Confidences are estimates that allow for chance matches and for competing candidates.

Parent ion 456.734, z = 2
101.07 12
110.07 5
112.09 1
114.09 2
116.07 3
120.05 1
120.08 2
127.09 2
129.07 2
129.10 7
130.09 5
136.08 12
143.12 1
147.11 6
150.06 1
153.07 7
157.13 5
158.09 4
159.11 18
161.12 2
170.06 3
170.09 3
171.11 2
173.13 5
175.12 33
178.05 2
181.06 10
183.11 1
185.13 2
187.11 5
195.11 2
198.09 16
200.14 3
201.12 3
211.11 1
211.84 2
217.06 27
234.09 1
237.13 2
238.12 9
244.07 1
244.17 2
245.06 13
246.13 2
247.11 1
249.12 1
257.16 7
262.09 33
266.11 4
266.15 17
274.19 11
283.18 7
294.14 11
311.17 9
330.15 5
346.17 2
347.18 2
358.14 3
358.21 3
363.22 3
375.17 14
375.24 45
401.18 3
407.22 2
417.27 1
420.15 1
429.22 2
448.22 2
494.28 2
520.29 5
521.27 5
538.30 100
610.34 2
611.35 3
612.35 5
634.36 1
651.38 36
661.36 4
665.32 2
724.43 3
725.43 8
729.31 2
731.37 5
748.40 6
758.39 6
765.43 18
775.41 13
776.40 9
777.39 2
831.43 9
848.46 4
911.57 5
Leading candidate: M[+15.9949]NIYTVR
Reliability: secure
Chemical formula: C39H65N11O12S; Calculated mass: 911.4535 Da; Bonds covered: 6 of 6; Source protein: Phosphoglucomutase (pgcA, P18159); Protein positions: 60-66; Taxon: Bacillus subtilis; Residues the ladder does not order: none
Matched peaks: 112.09 [R-NH3 immonium], 120.05 [a1], 136.08 [Y immonium], 158.09 [y1-NH3], 173.13 [int. TV-CO], 175.12 [y1], 183.11 [int. TV-H2O], 198.09 [b2-CH4SO], 201.12 [int. TV], 234.09 [a2], 244.07 [b2-H2O], 245.06 [b2-NH3], 257.16 [y2-NH3], 262.09 [b2], 274.19 [y2], 311.17 [b3-CH4SO], 347.18 [a3], 358.14 [b3-NH3], 358.21 [y3-NH3], 375.17 [b3], 375.24 [y3], 448.22 [parent-NH3(2+)], 520.29 [y4-H2O], 521.27 [y4-NH3], 538.30 [y4], 634.36 [y5-NH3], 651.38 [y5], 748.40 [y6-NH3], 765.43 [y6]

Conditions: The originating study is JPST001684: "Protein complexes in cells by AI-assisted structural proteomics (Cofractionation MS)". In terms of species, the sample is from Bacillus subtilis subsp. subtilis str. 168. The sample: strain: 168. Protease for the digest: trypsin. The instrument used was Q Exactive.